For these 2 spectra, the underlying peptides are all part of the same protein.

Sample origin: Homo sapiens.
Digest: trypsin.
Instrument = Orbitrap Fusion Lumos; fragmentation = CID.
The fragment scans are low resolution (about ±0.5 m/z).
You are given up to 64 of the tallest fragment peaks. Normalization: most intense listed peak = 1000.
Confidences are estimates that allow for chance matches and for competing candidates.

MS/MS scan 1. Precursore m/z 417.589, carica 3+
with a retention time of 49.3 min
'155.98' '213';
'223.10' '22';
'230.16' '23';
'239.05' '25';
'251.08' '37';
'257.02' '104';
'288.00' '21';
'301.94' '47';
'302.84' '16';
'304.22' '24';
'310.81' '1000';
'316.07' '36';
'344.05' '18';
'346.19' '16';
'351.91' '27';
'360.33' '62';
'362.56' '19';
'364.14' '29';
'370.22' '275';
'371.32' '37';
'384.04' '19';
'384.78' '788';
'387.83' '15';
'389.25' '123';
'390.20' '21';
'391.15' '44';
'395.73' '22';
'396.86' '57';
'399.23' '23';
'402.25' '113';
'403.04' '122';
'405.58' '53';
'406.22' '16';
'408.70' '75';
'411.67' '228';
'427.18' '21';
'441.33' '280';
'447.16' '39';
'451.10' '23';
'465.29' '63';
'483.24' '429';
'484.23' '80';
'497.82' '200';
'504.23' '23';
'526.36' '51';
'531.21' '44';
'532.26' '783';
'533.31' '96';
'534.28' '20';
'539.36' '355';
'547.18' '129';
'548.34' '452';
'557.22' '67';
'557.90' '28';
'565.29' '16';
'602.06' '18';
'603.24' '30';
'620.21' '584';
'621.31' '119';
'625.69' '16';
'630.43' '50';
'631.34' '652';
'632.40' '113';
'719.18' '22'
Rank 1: [+304.2071]-NLVHIITH (confident, 99%)
Identified fragments: y1 at 155.98, y2 at 257.02, y3 at 370.22, y4 at 483.24, y5 at 620.21, y5++ at 310.81, y6++ at 360.33, b2 at 532.26, b3 at 631.34, b4++ at 384.78, b5++ at 441.33, b6++ at 497.82, b7++ at 548.34, y2-H2O at 239.05, b7-H2O++ at 539.36, a1 at 391.15, a2 at 504.23, p-H2O+++ at 411.67, y3 M+1 at 371.32, y4 M+1 at 484.23, b2 M+1 at 533.31, y5 M+1 at 621.31, b3 M+1 at 632.40

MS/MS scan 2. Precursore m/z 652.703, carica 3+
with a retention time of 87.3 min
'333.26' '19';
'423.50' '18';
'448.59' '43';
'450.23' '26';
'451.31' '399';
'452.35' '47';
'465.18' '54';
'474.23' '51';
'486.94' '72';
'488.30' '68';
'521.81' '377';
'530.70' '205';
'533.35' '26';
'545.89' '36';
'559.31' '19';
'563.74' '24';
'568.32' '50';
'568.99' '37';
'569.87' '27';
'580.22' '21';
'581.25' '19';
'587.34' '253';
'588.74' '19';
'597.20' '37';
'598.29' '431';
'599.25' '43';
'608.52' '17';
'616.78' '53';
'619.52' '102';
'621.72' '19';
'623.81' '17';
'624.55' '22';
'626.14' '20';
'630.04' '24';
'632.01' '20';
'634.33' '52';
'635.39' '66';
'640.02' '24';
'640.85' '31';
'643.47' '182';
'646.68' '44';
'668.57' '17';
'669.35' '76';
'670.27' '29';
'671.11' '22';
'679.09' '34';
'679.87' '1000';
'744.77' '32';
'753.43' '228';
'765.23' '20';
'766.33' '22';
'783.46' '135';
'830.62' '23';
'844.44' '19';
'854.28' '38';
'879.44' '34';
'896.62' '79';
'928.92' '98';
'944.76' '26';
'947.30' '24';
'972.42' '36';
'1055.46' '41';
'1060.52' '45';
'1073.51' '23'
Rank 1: [+304.2071]-ADPEETILNAFK[+304.2071] (confident, 99%)
Identified fragments: y1 at 451.31, y2 at 598.29, y3 at 669.35, y4 at 783.46, y5 at 896.62, b7 at 1060.52, b7++ at 530.70, b8++ at 587.34, b10++ at 679.87, b11++ at 753.43, b7-H2O++ at 521.81, y1 M+1 at 452.35, y2 M+1 at 599.25, y3 M+1 at 670.27

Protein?
Myosin regulatory light chain 2, ventricular/cardiac muscle isoform (MYL2, P10916).

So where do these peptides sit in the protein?
ADPEETILNAFK (93-104), NLVHIITH (154-161).

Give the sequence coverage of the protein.
They cover 20 of 166 residues (12%).